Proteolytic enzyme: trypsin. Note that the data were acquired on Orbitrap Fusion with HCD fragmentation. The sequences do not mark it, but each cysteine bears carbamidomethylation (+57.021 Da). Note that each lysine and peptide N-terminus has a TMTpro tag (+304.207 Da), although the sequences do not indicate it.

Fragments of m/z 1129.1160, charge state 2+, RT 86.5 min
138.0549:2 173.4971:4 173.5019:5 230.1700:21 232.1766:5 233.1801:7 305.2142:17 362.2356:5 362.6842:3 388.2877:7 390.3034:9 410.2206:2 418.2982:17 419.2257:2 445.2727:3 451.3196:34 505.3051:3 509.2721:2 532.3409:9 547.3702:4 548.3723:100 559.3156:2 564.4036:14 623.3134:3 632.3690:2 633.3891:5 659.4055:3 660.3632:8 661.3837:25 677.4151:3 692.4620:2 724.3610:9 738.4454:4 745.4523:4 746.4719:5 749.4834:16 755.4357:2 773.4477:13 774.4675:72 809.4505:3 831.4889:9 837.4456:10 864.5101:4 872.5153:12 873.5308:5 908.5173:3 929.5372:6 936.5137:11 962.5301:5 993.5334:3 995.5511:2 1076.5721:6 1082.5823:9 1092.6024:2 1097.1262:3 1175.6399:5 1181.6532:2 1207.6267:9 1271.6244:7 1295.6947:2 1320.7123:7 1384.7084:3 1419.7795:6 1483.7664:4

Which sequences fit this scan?
LNEIGMNVSMDGQLK
Confidence: 99%

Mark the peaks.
[(305.2142, "cleaved tag"), (390.3034, "a1"), (418.2982, "b1"), (451.3196, "y1"), (532.3409, "b2"), (564.4036, "y2"), (633.3891, "a3"), (661.3837, "b3"), (692.4620, "y3"), (746.4719, "a4"), (749.4834, "y4"), (774.4675, "b4"), (831.4889, "b5"), (864.5101, "y5"), (962.5301, "b6"), (995.5511, "y6"), (1076.5721, "b7"), (1082.5823, "y7"), (1175.6399, "b8"), (1181.6532, "y8"), (1295.6947, "y9"), (1483.7664, "y11")]
Another precursor seems to contribute: GM(+15.99)NTLVGYDLVPEPK/2 at m/z 1129.12, with b2 509.2721, y2 548.3723, b3 623.3134, y3 677.4151, b4 724.3610, b5 837.4456, y5 873.5308, b6 936.5137, b7 993.5334, b9 1271.6244, b10 1384.7084